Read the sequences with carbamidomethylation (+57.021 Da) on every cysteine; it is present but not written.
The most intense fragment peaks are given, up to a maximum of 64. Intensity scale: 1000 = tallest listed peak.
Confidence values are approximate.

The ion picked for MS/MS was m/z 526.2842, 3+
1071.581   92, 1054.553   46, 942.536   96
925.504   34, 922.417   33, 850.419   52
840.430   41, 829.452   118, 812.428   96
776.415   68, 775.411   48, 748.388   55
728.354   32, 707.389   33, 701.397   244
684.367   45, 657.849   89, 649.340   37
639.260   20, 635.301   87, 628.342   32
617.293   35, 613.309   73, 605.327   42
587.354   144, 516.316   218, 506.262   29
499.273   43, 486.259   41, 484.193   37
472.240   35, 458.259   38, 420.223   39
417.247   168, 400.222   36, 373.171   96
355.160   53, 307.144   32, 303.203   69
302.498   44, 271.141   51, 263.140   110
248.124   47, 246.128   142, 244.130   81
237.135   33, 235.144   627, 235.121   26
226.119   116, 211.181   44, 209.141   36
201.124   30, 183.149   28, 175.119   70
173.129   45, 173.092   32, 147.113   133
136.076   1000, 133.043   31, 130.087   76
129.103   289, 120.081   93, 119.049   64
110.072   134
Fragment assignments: y1+ 147.113, y3+ 303.203, y4+ 417.247, y5+ 516.316, y6+ 587.354, y7+ 701.397, y8+ 829.452, y9+ 942.536, y10+ 1071.581, y12++ 657.849, y13++ 707.389, b2+ 263.140, b4+ 506.262, b5+ 635.301, b6+ 748.388, y1-H2O+ 129.103, y1-NH3+ 130.087, y4-NH3+ 400.222, y7-NH3+ 684.367, y8-NH3+ 812.428, y9-NH3+ 925.504, y10-NH3+ 1054.553, y12-NH3++ 649.340, b5-H2O+ 617.293, a2+ 235.144, N[Deamidated]K internal 244.130, VNG internal 271.141, N[Deamidated]KE-H2O internal 355.160, N[Deamidated]KE internal 373.171, VN[Deamidated]KE internal 472.240, N[Deamidated]KEI internal 486.259, Imm-Y 136.076
Candidates, best first:
1. YVN[Deamidated]KEIQNAVNGVK	0.98
Calculated monoisotopic mass: 1575.8257 Da
Explained intensity: 73%
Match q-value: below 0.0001
Source protein: Clusterin (CLU, P10909)
Protein's organism: Homo sapiens
Observed mass: 1575.831 Da
Stretches of unproven order: N3-K4, G12-V13

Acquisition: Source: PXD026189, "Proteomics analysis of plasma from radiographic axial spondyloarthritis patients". Sample: Homo sapiens. Recorded for this sample: material: depleted plasma; treatment: adalimumab; clinical group: axial spondyloarthritis, responder. Digest: trypsin. Measured on Q Exactive HF.